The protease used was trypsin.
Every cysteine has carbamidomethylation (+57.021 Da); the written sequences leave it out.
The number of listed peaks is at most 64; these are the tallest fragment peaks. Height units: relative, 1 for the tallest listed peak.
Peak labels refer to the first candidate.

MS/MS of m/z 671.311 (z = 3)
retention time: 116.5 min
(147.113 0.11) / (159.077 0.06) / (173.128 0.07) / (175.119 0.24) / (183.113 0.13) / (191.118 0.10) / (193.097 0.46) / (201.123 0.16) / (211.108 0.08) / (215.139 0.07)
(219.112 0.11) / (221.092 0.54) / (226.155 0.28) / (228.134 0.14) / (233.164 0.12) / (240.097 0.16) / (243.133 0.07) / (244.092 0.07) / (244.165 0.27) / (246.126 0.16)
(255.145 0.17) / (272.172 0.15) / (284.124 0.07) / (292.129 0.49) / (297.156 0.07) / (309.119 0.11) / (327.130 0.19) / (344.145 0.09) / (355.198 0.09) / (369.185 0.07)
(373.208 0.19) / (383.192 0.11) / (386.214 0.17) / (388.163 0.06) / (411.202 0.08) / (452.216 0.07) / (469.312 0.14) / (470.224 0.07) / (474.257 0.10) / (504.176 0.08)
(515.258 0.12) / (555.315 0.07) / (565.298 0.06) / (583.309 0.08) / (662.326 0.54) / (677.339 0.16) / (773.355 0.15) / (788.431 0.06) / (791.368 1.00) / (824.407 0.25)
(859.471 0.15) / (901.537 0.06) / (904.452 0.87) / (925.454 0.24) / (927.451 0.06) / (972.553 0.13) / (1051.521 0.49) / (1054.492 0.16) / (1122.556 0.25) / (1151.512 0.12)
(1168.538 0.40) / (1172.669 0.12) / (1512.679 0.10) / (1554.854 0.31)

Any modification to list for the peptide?
No, there is none to report.

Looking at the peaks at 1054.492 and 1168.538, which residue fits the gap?
Observed difference: 114.046. Matching residue: asparagine (N). Residue mass: 114.043.

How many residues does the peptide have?
The peptide is 16 residues long.

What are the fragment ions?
[(175.119, "y1"), (211.108, "b2-NH3"), (228.134, "b2"), (388.163, "b3"), (677.339, "y5"), (824.407, "y6"), (925.454, "y7"), (1054.492, "y8"), (1151.512, "y9-NH3"), (1168.538, "y9")]

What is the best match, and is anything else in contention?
{"LNCIDDINETFNEMKR": 0.99}